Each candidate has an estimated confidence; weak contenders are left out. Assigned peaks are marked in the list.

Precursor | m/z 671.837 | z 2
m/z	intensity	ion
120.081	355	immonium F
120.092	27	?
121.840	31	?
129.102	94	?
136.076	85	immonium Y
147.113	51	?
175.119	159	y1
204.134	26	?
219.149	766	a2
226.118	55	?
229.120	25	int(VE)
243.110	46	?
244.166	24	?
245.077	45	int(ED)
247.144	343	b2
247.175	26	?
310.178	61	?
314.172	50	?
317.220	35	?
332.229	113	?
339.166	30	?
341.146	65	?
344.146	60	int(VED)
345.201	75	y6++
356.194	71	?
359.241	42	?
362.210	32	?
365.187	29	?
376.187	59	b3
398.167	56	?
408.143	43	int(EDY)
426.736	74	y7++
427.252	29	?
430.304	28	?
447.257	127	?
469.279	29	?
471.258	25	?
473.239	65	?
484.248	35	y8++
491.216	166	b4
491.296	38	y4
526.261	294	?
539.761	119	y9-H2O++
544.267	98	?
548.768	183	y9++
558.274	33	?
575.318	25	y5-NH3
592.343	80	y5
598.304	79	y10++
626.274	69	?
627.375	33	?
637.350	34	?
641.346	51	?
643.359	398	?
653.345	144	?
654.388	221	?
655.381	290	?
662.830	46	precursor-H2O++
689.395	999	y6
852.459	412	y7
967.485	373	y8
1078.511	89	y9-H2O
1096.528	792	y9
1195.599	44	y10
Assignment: FVEDYPTSTKR
Match confidence: 99%
Modifications: none | Formula: C60H91N15O20 | Monoisotopic mass: 1341.6565 Da | Explained intensity: 66% | Cleavages seen: 8 of 10 | Protein: Tetratricopeptide TPR_1 repeat-containing protein (Celly_2286, F0RGB5) | Protein positions: 80-90

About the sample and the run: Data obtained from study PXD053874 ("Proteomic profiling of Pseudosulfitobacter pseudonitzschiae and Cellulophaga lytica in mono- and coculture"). The study's record names Cellulophaga lytica and Pseudosulfitobacter pseudonitzschiae. Conditions of this sample: material: cells from agar colonies; medium: RMAR agar (1.2% agar). The proteins had been digested by trypsin. How were the spectra acquired? On Orbitrap Exploris 480, using HCD.